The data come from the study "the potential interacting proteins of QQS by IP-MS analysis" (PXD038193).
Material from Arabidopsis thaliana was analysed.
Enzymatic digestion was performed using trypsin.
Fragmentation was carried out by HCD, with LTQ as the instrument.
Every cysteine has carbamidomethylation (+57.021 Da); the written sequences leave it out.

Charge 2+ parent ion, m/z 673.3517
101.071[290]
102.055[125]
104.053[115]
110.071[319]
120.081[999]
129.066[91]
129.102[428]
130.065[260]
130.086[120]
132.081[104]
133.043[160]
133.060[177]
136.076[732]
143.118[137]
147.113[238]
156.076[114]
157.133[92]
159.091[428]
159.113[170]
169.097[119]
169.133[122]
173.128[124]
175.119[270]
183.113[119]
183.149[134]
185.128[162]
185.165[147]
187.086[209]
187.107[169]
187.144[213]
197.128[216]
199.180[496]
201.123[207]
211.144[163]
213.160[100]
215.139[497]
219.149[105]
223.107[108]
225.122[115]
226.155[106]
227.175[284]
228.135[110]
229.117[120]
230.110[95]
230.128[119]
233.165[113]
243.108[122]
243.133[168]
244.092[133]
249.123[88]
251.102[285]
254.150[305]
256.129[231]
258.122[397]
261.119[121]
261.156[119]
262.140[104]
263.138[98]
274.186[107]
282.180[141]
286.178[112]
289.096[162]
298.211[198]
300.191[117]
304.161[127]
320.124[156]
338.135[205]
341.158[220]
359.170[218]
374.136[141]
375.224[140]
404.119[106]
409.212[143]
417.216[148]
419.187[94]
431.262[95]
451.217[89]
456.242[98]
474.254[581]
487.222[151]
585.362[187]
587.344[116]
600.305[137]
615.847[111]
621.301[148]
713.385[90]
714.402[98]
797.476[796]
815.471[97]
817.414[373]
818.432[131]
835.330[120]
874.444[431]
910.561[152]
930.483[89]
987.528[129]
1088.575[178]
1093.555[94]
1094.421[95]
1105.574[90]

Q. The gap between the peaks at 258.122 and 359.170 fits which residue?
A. Between the peaks lies a gap of 101.048, matching threonine (T), for which the residue mass is 101.048.

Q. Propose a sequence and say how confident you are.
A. AWTIGPVSLCNK
Reliability: 0.99

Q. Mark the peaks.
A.
mz,ion
147.113,y1
261.156,y2
621.301,y5
817.414,y7
409.212,y7++
874.444,y8
987.528,y9
1088.575,y10
258.122,b2
359.170,b3
129.102,y1-H2O
130.086,y1-NH3
341.158,b3-H2O
230.128,a2
133.043,Imm-C(cam)
159.091,Imm-W